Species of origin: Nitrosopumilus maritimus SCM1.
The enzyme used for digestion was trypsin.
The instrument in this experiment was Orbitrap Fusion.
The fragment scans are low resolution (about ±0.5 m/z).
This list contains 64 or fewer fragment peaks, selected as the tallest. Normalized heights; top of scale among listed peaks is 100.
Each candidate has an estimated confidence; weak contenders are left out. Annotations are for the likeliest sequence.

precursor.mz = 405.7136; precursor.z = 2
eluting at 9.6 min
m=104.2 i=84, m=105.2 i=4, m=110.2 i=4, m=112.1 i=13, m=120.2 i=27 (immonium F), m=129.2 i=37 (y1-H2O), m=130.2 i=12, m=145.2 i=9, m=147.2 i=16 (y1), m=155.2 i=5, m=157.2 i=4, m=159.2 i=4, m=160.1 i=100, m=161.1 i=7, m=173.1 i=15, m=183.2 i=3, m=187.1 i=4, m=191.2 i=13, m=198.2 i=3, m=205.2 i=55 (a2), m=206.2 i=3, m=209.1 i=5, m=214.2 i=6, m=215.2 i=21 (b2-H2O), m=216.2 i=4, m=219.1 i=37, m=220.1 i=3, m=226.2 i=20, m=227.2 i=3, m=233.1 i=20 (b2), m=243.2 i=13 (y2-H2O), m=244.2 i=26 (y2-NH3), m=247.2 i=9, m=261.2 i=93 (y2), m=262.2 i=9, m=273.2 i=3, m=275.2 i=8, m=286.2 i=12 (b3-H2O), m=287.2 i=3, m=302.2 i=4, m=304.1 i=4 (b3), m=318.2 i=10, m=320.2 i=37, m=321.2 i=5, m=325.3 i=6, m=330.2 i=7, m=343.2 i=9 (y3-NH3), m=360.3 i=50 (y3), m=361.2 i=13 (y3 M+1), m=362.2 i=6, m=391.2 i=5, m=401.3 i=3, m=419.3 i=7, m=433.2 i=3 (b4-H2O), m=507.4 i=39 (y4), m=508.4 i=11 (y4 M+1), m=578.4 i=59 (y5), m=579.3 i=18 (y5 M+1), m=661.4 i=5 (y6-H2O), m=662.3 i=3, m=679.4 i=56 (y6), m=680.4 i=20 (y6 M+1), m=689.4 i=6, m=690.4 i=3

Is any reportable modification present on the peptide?
Modifications to report: none.

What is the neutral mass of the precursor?
809.413 Da, i.e. (m/z − 1.00728) × 2.

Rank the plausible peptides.
  MTAFVNK 99%

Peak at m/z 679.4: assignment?
The identity of the m/z 679.4 peak is y6: the last 6 residues (TAFVNK), charge 1+.